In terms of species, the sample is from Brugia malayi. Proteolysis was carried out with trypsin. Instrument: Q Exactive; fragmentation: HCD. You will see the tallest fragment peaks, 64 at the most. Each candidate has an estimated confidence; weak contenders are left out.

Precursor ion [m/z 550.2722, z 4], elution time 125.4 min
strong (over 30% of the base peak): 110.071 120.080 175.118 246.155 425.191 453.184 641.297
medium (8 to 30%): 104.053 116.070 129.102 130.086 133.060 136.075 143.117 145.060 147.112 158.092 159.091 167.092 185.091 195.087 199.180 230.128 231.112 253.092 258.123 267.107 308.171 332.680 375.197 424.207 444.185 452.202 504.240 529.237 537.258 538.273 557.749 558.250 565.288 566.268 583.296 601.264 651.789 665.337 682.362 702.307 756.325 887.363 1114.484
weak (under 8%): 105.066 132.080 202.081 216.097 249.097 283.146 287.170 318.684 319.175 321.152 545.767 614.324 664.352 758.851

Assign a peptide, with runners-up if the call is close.
* QFGHLVLTTSGGIMDHEEAR, 99%

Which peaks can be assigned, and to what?
104.05: immonium M
110.07: immonium H
120.08: immonium F
145.06: int. SG
158.09: y1-NH3
167.09: int. GH-CO
175.12: y1
195.09: int. GH
202.08: int. SGG
246.16: y2
249.10: int. HE-H2O
253.09: int. DH
258.12: b2-H2O
267.11: int. HE
283.15: b5-H2O²⁺
308.17: int. GHL
321.15: y5²⁺
332.68: b6-H2O²⁺
375.20: y3
444.19: y7²⁺
452.20: b4-H2O
453.18: b4-NH3
504.24: y4
529.24: y9²⁺
545.77: parent-H2O⁴⁺
557.75: y10²⁺
558.25: y10²⁺ M+1
565.29: b5-H2O
566.27: b5-NH3
583.30: b5
601.26: y11²⁺
641.30: y5
651.79: y12²⁺
664.35: b6-H2O
665.34: b6-NH3
682.36: b6
702.31: y13²⁺
756.33: y6
758.85: y14²⁺
887.36: y7
1114.48: y10